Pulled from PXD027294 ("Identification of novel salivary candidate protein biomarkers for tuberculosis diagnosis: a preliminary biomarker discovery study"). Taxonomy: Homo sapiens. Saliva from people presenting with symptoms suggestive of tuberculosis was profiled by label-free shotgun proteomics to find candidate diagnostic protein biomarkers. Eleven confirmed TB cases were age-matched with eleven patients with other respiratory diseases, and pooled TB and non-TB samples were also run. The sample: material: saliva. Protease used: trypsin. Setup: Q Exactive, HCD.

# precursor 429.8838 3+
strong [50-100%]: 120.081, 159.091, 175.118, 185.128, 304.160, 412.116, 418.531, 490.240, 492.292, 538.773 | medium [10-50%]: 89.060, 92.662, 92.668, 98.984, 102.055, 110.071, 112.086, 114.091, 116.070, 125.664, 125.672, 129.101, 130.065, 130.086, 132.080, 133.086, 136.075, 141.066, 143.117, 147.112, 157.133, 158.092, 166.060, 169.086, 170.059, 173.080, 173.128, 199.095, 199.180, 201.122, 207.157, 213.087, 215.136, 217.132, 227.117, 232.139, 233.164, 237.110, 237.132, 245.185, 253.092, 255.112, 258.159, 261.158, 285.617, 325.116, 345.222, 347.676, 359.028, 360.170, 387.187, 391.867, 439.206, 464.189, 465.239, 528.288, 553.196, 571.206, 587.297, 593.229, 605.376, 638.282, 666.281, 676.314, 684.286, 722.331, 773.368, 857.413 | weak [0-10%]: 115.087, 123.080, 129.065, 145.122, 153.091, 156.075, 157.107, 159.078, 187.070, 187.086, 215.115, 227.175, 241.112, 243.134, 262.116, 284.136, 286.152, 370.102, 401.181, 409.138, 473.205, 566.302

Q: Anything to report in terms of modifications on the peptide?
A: No, none to report.

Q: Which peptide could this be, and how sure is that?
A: NPFRPWWER (very high, 99%)

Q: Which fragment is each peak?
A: 175.118 y1, 304.160 y2, 490.240 y3, 676.314 y4, 773.368 y5, 387.187 y5(2+), 465.239 y6(2+), 538.773 y7(2+), 587.297 y8(2+), 391.867 y8(3+), 157.107 y1-H2O, 158.092 y1-NH3, 286.152 y2-H2O, 237.110 y3-NH3(2+), 102.055 immonium E, 112.086 immonium R-NH3, 120.081 immonium F, 159.091 immonium W